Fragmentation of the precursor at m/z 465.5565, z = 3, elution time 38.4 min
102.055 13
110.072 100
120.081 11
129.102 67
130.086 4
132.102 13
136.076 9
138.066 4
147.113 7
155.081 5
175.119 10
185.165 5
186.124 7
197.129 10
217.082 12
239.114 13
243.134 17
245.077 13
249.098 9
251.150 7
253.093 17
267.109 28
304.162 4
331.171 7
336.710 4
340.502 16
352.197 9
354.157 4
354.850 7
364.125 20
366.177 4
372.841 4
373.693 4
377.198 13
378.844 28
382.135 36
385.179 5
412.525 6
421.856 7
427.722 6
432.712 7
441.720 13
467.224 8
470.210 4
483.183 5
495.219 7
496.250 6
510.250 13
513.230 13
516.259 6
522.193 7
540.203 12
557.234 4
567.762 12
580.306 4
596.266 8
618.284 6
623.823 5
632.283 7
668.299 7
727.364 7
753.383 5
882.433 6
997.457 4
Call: HEDTGKTLHDEL (prob. 0.99)
Modifications: none
Chemical formula: C58H91N17O23
Calculated mass: 1393.6474 Da
Precursor mass error: +0.2 ppm
Intensity explained: 60%
Backbone bonds with an ion: 10 of 11
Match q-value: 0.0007
Peak labels:
ion	m/z
imm H	110.072
b3	382.135
b2	267.109
b3-H2O	364.125
internal-HD	253.093
y2-H2O	243.134
y4	513.230
b9 2+	510.250
internal-ED	245.077
b8 2+	441.720
y1	132.102
imm E	102.055
a2	239.114
b5	540.203
internal-DT	217.082
b10 2+	567.762
b2-H2O	249.098
internal-TLH	352.197
internal-TLHD	467.224
y4-H2O	495.219
b8-H2O 2+	432.712
b6	668.299
y6	727.364
internal-GK	186.124
internal-LH	251.150
b5-H2O	522.193
b11 2+	632.283
b8	882.433
b4	483.183
b7 2+	385.179
internal-LHD	366.177

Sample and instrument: In terms of species, the sample is from Dreissena rostriformis bugensis. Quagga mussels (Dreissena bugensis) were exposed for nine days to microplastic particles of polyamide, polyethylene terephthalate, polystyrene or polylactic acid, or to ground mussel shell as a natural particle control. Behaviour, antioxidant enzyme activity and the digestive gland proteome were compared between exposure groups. Proteins were subjected to digestion with trypsin. Run on Q Exactive HF-X.